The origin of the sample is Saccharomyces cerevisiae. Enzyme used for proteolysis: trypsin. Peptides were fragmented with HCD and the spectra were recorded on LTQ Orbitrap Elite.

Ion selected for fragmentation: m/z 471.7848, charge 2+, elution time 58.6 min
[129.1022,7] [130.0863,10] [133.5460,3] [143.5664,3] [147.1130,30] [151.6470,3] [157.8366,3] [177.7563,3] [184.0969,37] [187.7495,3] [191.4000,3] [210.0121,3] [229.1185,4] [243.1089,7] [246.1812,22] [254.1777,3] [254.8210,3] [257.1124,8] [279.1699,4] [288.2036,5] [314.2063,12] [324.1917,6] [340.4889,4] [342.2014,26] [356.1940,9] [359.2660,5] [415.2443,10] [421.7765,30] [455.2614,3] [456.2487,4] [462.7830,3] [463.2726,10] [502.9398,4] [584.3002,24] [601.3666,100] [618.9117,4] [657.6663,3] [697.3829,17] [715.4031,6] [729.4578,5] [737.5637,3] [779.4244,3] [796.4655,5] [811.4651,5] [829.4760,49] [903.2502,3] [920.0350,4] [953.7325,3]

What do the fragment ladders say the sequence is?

At charge 2+, a precursor m/z of 471.7848 gives a neutral mass of 941.555 Da.

Here is the y series, read from the C-terminus and starting from water plus a proton (19.018):
y1 147.1130: +128.0952 = K
y2 246.1812: +99.0682 = V
y3 359.2660: +113.0848 = L/I
y5 601.3666: +242.1006 = possibly N + Q
y ion 829.4760: +228.1094 = possibly D + L/I, or E + V, or M + P
Going from the last y ion to the whole peptide (MH+): 113.09 = L/I

Take a proton (1.007) as the start and read the b series from the N-terminus:
b ion 342.2014: +341.1941 = a gap that this step does not resolve
b ion 456.2487: +114.0473 = N
b ion 584.3002: +128.0515 = Q
b ion 697.3829: +113.0827 = L/I
b ion 796.4655: +99.0826 = V
Remaining mass between the last b ion and MH+ - H2O: 128.09 = K

Together the steps give L{228.1094}NQLVK, with each open stretch written as its mass. L stands for leucine or isoleucine, which have the same mass.

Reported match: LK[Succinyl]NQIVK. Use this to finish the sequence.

The gap of 228.1094 is K[Succinyl], calculated 228.111.
The peptide's calculated mass is 941.555 Da.

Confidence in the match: 0.99
Ion assignments:
| m/z | ion |
|---|---|
| 147.1130 | y1 |
| 246.1812 | y2 |
| 359.2660 | y3 |
| 601.3666 | y5 |
| 829.4760 | y6 |
| 415.2443 | y6²⁺ |
| 342.2014 | b2 |
| 456.2487 | b3 |
| 584.3002 | b4 |
| 697.3829 | b5 |
| 796.4655 | b6 |
| 129.1022 | y1-H2O |
| 130.0863 | y1-NH3 |
| 324.1917 | b2-H2O |
| 779.4244 | b6-NH3 |
| 314.2063 | a2 |
| 462.7830 | precursor-H2O²⁺ |
| 463.2726 | precursor-NH3²⁺ |
| 243.1089 | int(NQ) |
| 356.1940 | int(NQI) |
| 455.2614 | int(NQIV) |